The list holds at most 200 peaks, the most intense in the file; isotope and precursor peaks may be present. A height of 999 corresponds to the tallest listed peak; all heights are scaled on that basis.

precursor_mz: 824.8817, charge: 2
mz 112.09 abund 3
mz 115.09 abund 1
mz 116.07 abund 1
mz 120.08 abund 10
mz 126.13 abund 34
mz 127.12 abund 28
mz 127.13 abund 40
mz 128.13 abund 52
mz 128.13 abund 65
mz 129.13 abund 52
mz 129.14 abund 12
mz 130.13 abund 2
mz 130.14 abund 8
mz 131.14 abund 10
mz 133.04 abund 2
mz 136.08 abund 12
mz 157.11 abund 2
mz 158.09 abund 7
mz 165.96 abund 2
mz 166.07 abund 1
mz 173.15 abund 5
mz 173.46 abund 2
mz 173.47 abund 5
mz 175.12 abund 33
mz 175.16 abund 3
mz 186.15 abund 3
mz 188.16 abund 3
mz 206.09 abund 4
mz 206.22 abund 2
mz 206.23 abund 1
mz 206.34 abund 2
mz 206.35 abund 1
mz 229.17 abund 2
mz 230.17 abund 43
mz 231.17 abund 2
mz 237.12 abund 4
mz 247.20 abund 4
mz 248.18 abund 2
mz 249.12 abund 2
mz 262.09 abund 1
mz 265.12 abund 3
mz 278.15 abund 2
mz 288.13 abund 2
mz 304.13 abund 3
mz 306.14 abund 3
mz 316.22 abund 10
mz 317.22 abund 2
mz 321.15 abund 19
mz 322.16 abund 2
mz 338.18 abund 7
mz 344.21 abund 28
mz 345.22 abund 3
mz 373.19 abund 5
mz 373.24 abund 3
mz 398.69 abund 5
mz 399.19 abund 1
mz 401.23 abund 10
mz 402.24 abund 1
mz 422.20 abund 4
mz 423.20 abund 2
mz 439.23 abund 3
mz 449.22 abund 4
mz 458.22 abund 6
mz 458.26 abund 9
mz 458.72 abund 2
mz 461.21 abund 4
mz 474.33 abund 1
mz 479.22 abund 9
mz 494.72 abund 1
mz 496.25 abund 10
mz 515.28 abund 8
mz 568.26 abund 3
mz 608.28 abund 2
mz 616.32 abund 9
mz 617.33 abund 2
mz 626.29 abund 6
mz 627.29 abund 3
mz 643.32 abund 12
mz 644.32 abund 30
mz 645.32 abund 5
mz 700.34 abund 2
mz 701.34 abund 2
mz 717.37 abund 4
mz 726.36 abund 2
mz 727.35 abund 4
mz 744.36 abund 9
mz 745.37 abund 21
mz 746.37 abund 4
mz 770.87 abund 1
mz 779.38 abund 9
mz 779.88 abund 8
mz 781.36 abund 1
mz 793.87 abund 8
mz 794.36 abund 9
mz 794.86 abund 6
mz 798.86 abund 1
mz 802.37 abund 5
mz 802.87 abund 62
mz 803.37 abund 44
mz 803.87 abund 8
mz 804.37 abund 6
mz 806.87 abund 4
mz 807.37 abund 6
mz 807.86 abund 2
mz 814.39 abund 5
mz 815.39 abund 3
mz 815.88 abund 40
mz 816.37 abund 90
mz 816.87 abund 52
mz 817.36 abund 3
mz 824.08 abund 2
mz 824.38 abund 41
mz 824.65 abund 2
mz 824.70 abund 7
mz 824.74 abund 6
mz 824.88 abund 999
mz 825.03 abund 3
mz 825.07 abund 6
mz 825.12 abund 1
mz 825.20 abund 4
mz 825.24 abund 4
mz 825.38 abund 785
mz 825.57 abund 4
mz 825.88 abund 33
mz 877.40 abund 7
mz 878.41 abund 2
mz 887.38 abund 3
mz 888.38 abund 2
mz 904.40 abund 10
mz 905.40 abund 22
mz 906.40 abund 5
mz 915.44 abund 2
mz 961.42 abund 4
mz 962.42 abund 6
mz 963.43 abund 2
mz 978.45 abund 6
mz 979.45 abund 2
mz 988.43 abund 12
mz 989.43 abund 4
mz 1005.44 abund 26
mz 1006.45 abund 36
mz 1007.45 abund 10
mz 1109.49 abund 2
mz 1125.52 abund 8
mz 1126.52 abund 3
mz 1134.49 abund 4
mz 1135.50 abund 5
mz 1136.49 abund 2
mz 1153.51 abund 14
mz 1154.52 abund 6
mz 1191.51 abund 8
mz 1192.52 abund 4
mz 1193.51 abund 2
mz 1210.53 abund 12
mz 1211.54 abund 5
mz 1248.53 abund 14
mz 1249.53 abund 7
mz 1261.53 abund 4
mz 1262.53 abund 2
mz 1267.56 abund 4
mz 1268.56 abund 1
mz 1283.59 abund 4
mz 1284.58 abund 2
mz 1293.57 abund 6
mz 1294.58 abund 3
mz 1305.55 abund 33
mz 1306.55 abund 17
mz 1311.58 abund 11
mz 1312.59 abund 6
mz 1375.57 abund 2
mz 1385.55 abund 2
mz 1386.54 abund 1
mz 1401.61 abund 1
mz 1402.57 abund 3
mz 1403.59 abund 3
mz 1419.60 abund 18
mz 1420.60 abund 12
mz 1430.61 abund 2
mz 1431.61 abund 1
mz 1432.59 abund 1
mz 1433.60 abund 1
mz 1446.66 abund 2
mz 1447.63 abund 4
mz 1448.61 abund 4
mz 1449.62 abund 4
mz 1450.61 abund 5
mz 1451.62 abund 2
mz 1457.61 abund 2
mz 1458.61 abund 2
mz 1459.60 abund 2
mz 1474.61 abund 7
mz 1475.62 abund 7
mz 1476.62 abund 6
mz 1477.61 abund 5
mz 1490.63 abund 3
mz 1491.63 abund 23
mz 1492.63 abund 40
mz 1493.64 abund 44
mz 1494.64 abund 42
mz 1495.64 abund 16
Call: (+229.16)-NGGGETC(+57.02)TFGTYR (very strong)
Molecular formula: C66[13C]4H106N19[15N]O24S
Precursor error: -1.6 ppm
Intensity explained: 60%
Bond coverage: 12 of 12
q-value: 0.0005
Protein: C3H1-type domain-containing protein (CTHT_0018490, G0S2U2)
Protein positions: 31-43
Species: Chaetomium thermophilum
Precursor neutral mass: 1647.749 Da
Labelled peaks:
ion	m/z
imm R-NH3	112.09
imm F	120.08
reporter	126.13
reporter	127.12
reporter	127.13
reporter	128.13
reporter	128.13
reporter	129.13
reporter	129.14
reporter	130.13
reporter	130.14
reporter	131.14
imm C(cam)	133.04
imm Y	136.08
y1-H2O	157.11
y1-NH3	158.09
y1	175.12
tag ion	230.17
tag ion M+1	231.17
internal TY-CO	237.12
internal TF	249.12
internal TC(+57.02)	262.09
internal TY	265.12
internal TFG-H2O	288.13
internal TFG	306.14
a1	316.22
a1 M+1	317.22
y2-NH3	321.15
y2-NH3 M+1	322.16
y2	338.18
b1	344.21
b1 M+1	345.22
a2	373.24
b2	401.23
b2 M+1	402.24
y3-NH3	422.20
y3-NH3 M+1	423.20
y3	439.23
b3	458.26
y4-NH3	479.22
y4	496.25
b4	515.28
a5	616.32
a5 M+1	617.33
y5-NH3	626.29
y5-NH3 M+1	627.29
y5	643.32
b5	644.32
b5 M+1	645.32
a6	717.37
y6-H2O	726.36
y6	744.36
b6	745.37
b6 M+1	746.37
precursor-H2O^2	815.88
precursor-NH3^2	816.37
precursor-NH3^2 M+1	816.87
precursor^2	824.88
a7	877.40
a7 M+1	878.41
y7	904.40
b7	905.40
b7 M+1	906.40
a8	978.45
a8 M+1	979.45
b8-H2O	988.43
b8-H2O M+1	989.43
y8	1005.44
b8	1006.45
b8 M+1	1007.45
a9	1125.52
a9 M+1	1126.52
y9	1134.49
b9-H2O	1135.50
b9-NH3	1136.49
b9	1153.51
b9 M+1	1154.52
y10	1191.51
y10 M+1	1192.52
y10 M+2	1193.51
b10	1210.53
b10 M+1	1211.54
y11	1248.53
y11 M+1	1249.53
a11	1283.59
a11 M+1	1284.58
b11-H2O	1293.57
b11-H2O M+1	1294.58
y12	1305.55
y12 M+1	1306.55
b11	1311.58
b11 M+1	1312.59
b12-NH3	1457.61
b12-NH3 M+1	1458.61

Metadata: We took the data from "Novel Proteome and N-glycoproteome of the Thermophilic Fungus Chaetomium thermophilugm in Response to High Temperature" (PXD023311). The sample originates from Thermochaetoides thermophila. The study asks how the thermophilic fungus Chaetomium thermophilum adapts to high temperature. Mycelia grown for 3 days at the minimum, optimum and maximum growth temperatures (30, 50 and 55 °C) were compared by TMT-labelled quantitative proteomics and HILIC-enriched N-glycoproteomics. Conditions of this sample: strain: CGMCC 3.17990; material: mycelium; medium: CCM medium; time: 3 days growth; temperature: 30, 50 and 55 °C mixed in one TMT set; fraction: 16. Digestion: trypsin. Setup: Q Exactive Plus, HCD.